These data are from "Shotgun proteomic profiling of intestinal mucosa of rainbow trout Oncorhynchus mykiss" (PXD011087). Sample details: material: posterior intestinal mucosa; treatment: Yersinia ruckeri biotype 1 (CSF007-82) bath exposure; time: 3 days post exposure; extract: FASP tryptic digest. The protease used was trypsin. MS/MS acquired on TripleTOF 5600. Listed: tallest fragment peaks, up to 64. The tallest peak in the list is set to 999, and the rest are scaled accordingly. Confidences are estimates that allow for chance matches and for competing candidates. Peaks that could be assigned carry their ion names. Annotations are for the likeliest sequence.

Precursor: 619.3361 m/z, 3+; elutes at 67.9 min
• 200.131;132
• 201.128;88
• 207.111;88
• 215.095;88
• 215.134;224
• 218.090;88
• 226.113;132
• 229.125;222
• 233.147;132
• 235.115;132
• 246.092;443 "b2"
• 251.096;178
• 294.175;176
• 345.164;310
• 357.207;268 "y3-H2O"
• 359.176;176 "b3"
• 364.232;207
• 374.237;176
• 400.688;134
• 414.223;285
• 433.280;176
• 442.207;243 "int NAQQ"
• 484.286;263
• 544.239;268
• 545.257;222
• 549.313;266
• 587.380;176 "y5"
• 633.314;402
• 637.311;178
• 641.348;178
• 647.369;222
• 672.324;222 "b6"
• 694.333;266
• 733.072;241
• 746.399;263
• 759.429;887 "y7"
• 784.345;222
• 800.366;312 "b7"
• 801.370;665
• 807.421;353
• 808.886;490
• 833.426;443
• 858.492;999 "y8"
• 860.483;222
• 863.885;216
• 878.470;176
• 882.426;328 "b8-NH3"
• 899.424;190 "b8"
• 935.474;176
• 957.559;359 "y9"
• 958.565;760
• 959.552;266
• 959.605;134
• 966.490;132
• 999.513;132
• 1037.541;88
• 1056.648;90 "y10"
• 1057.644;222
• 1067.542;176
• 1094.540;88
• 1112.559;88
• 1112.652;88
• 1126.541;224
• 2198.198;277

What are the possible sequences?
  MNINAQQVVVGDLVEVK (confidence 99%)

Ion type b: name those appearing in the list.
b2, b3, b6, b7 and b8.